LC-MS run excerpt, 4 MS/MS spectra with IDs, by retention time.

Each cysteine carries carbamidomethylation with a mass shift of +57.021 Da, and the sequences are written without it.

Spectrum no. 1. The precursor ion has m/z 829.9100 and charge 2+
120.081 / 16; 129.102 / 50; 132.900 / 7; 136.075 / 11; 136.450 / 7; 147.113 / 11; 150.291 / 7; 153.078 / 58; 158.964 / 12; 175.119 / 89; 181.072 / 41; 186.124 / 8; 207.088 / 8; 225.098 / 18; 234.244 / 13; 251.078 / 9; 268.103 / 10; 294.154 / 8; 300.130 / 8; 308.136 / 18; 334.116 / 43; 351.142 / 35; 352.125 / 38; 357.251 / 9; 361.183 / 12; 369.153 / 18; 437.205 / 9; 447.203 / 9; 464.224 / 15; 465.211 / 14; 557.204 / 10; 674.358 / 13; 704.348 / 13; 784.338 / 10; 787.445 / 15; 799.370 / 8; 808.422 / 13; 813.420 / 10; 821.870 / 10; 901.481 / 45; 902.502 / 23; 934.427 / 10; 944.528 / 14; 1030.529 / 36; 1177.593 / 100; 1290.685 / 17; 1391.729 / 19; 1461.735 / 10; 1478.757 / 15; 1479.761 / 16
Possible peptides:
1) (carb)-HSTIFENLANKADR, probable, 90%
Modified residues: carbamylation on the N-terminus
Fragment matches: 120.08 [Imm-F]; 153.08 [a(1)+]; 175.12 [y(1)+]; 181.07 [b(1)+]; 268.10 [b(2)+]; 351.14 [b(3)-H2O+]; 361.18 [y(3)+]; 369.15 [b(3)+]; 464.22 [b(4)-H2O+]; 674.36 [y(6)+]; 787.45 [y(7)+]; 901.48 [y(8)+]; 1030.53 [y(9)+]; 1177.59 [y(10)+]; 1290.69 [y(11)+]; 1391.73 [y(12)+]; 1461.74 [y(13)-NH3+]; 1478.76 [y(13)+]; 1479.76 [y(13)+ 13C]

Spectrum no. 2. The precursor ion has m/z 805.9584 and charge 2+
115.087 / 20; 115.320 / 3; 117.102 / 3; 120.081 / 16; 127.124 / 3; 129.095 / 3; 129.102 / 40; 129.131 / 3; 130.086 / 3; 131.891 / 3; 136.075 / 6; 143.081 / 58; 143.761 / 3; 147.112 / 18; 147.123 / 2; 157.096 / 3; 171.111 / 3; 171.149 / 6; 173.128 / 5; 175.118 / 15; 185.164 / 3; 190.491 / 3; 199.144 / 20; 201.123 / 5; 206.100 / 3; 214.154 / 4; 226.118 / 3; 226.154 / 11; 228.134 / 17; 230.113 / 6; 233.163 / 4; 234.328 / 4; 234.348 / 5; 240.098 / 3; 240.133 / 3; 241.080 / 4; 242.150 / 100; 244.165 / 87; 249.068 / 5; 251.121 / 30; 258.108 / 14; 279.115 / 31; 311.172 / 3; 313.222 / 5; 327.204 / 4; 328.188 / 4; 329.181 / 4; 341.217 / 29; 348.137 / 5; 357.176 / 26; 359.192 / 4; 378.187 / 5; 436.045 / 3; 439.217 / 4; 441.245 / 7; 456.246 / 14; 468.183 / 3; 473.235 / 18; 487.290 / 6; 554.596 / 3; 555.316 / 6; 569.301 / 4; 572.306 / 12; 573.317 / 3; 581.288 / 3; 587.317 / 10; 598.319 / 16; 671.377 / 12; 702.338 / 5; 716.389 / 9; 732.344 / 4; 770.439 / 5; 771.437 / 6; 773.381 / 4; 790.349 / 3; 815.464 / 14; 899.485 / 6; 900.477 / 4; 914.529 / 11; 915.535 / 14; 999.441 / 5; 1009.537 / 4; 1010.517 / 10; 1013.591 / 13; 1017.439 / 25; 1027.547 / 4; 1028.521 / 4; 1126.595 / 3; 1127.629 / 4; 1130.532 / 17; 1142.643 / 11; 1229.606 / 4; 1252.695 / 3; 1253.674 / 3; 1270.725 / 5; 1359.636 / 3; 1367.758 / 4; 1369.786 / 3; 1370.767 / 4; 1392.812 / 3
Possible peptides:
1) (carb)-VVVQEVVVTQKDPK, secure, 99%
Modified residues: carbamylation on the N-terminus
Fragment matches: 115.09 [a(1)+]; 129.10 [y(1)-H2O+]; 130.09 [y(1)-NH3+]; 143.08 [b(1)+]; 147.11 [y(1)+]; 171.15 [int(VV-CO)]; 173.13 [int(VT-CO)]; 199.14 [int(VV)]; 201.12 [int(VT)]; 214.15 [a(2)+]; 226.15 [y(2)-H2O+]; 228.13 [int(VQ)]; 230.11 [int(TQ)]; 240.10 [int(QE-H2O)]; 242.15 [b(2)+]; 244.17 [y(2)+]; 258.11 [int(QE)]; 311.17 [int(VTQ-H2O)]; 313.22 [a(3)+]; 327.20 [int(VVQ)]; 328.19 [int(EVV)]; 329.18 [int(VTQ)]; 341.22 [b(3)+]; 357.18 [int(VQE)]; 359.19 [y(3)+]; 456.25 [int(VVQE)]; 473.24 [int(TQKD)]; 487.29 [y(4)+]; 581.29 [b(5)-NH3+]; 598.32 [b(5)+]; 716.39 [y(6)+]; 815.46 [y(7)+]; 914.53 [y(8)+]; 1013.59 [y(9)+]; 1142.64 [y(10)+]; 1252.70 [y(11)-H2O+]; 1253.67 [y(11)-NH3+]; 1367.76 [b(12)+]; 1369.79 [y(12)+]

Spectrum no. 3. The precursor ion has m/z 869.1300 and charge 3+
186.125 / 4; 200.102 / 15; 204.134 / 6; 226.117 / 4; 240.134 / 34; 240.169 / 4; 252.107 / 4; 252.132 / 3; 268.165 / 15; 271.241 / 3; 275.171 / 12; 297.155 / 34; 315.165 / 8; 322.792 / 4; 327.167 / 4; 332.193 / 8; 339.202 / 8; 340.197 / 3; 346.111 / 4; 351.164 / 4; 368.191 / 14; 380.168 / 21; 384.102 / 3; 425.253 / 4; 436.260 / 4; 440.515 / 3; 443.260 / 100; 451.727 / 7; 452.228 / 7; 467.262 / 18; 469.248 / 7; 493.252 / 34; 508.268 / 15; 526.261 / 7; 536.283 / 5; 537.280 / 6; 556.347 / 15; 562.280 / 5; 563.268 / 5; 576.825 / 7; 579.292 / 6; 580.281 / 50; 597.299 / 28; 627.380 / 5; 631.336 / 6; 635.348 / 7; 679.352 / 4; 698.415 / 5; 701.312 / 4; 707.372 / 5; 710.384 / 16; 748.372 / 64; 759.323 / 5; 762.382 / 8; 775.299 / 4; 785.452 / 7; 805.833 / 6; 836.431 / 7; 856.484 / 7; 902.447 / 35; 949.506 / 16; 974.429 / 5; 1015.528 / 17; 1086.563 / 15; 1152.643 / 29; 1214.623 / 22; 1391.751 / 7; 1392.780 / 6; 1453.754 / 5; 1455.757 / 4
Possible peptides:
1) (carb)-AQHLSPAPGLAQPAAPAQASAAIPAAGK, secure, 99%
Modified residues: carbamylation on the N-terminus
Fragment matches: 186.13 [y(2)-H2O+]; 200.10 [int(AQ)]; 204.13 [y(2)+]; 226.12 [int(QP)]; 240.13 [int(PAA)]; 268.17 [int(PGL)]; 275.17 [y(3)+]; 297.16 [int(AQP)]; 339.20 [int(APGL)]; 368.19 [int(AQPA)]; 380.17 [b(3)+]; 443.26 [y(5)+]; 451.73 [b(9)++]; 452.23 [b(9)++ 13C]; 467.26 [int(PGLAQ)]; 493.25 [b(4)+]; 508.27 [b(10)++]; 526.26 [int(PAQASA)]; 536.28 [int(PAAPAQ)]; 556.35 [y(6)+]; 562.28 [b(5)-H2O+]; 576.83 [y(13)++]; 580.28 [b(5)+]; 627.38 [y(7)+]; 698.42 [y(8)+]; 748.37 [b(7)+]; 785.45 [y(9)+]; 856.48 [y(10)+]; 902.45 [b(9)+]; 1015.53 [b(10)+]; 1086.56 [b(11)+]; 1152.64 [y(13)+]; 1214.62 [b(12)+]; 1391.75 [y(16)+]; 1453.75 [b(15)+]

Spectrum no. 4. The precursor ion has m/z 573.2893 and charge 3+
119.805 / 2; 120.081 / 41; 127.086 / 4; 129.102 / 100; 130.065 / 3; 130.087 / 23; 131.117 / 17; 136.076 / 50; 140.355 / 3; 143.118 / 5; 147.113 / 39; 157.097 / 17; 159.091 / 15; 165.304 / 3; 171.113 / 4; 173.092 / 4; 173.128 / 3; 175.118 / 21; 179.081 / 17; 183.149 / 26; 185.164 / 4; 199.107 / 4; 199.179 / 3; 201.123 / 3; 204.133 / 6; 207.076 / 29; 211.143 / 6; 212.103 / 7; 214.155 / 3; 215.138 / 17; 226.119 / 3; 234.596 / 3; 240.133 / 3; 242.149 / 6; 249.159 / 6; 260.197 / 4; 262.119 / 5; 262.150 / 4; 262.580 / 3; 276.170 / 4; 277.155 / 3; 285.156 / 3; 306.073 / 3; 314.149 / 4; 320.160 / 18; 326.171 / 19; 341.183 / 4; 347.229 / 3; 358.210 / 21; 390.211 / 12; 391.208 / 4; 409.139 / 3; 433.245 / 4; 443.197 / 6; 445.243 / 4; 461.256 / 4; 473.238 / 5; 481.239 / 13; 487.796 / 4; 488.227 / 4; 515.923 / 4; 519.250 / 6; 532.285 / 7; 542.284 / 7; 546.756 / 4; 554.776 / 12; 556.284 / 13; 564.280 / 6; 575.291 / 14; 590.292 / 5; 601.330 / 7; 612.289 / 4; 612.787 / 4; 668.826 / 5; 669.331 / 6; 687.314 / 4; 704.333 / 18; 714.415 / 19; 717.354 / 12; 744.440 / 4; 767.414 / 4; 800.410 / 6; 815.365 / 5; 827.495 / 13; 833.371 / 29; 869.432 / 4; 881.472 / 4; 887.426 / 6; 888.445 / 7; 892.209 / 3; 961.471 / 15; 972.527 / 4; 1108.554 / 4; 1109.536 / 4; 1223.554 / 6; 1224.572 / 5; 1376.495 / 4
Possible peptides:
1) (carb)-LQPLDFKENAEQSR, secure, 99%
Modified residues: carbamylation on the N-terminus
Fragment matches: 120.08 [Imm-F]; 129.10 [a(1)+]; 157.10 [b(1)+]; 175.12 [y(1)+]; 262.15 [y(2)+]; 285.16 [b(2)+]; 326.17 [int(PLD)]; 390.21 [y(3)+]; 473.24 [int(PLDF)]; 481.24 [y(8)++]; 519.25 [y(4)+]; 554.78 [y(9)++]; 556.28 [b(9)-NH3++]; 590.29 [y(5)+]; 612.29 [y(10)++]; 612.79 [y(10)++ 13C]; 668.83 [y(11)++]; 669.33 [y(11)++ 13C]; 687.31 [y(6)-NH3+]; 704.33 [y(6)+]; 717.35 [y(12)++]; 815.37 [y(7)-H2O+]; 833.37 [y(7)+]; 961.47 [y(8)+]; 1108.55 [y(9)+]; 1223.55 [y(10)+]

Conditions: The sample was prepared from Homo sapiens. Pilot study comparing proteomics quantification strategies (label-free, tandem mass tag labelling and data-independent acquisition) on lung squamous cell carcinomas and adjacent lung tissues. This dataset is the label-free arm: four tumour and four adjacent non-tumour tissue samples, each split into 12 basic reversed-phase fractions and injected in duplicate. The sample: material: lung tissue; clinical group: adjacent non-tumor lung; method: label-free LC-MS/MS, Q Exactive, basic reversed-phase fractionation; fraction: bRPLC fraction 10. Enzyme: trypsin. Fragmentation mode: HCD.